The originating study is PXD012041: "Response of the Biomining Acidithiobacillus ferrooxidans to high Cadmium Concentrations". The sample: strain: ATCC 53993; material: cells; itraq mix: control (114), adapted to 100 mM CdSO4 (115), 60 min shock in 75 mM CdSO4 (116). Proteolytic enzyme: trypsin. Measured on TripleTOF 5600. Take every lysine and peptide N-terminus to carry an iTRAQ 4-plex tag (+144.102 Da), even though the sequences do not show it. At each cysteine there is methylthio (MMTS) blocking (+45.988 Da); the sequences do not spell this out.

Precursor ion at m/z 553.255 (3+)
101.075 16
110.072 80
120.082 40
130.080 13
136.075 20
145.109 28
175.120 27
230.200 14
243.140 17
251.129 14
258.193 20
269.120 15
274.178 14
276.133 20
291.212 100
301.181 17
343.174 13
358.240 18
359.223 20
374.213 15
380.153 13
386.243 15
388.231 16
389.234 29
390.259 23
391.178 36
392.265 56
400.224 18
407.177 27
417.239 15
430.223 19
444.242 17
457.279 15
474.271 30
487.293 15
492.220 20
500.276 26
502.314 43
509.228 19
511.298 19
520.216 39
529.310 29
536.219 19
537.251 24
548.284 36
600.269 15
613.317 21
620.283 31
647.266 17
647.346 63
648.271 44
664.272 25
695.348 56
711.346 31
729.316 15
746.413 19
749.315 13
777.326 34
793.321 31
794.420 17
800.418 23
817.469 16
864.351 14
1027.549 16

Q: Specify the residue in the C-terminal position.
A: R = arginine.

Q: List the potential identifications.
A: M[Oxidation]DEQEAVFMIER
Match confidence: 99%
Alternative assignments: -

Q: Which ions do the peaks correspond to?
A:
Imm-F 120.08
intact tag 145.11
y1 175.12
b2-CH4SO 343.17
y3-NH3 400.22
b2 407.18
y3 417.24
b3 536.22
y4 548.28
b4 664.27
y5 695.35
b5-CH4SO 729.32
b5 793.32
y6 794.42
b6 864.35

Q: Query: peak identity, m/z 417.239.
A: The peak at m/z 417.239 comes from y3, that is, the last 3 residues (IER), charge 1+.

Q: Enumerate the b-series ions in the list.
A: b2, b3, b4, b5 and b6.

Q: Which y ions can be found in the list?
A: y1, y3, y4, y5 and y6.